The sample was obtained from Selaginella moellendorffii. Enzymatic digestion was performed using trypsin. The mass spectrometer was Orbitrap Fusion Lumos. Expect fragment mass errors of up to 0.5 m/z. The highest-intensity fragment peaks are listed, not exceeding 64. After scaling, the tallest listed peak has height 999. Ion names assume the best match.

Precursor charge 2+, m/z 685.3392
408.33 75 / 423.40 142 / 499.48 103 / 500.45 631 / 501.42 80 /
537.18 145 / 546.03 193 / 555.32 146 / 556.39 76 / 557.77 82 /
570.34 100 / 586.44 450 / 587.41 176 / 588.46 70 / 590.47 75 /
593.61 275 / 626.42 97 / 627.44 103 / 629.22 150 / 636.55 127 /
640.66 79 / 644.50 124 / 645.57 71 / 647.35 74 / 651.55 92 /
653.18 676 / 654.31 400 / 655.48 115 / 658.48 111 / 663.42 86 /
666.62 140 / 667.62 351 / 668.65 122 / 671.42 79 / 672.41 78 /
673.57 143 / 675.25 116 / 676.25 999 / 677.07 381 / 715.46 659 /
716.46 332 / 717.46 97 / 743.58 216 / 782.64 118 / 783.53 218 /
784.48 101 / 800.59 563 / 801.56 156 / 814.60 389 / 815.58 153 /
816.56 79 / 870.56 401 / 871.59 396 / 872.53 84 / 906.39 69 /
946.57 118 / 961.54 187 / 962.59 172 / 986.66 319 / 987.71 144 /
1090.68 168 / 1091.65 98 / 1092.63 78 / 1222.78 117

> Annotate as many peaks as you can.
{"y4": 500.45, "y7": 743.58, "y8": 800.59, "y9": 871.59, "y10": 986.66, "y12++": 593.61, "b5": 499.48, "b6": 570.34, "b7": 627.44, "b10": 870.56, "y8-NH3": 783.53, "y13++ or y5": 629.22, "p-H2O++": 676.25, "y4 isotope": 501.42, "y8-NH3 isotope": 784.48, "y8 isotope": 801.56, "y9 isotope": 872.53, "y10 isotope": 987.71}

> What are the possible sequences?
  LAAQDAGGGEPLDR, confident

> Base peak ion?
That peak, m/z 676.25, is p-H2O++: the whole peptide after loss of water.

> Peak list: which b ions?
b5, b6, b7 and b10.

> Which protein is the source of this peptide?
ATP-binding cassette transporter, subfamily F, member 4, SmABCF4 (SmABCF4, D8SD10), residues 168 to 181 (not unique: other genes encoding it, 1).

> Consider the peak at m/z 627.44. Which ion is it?
The peak at m/z 627.44 is the ion b7, which here means the first 7 residues (LAAQDAG), charge 1+.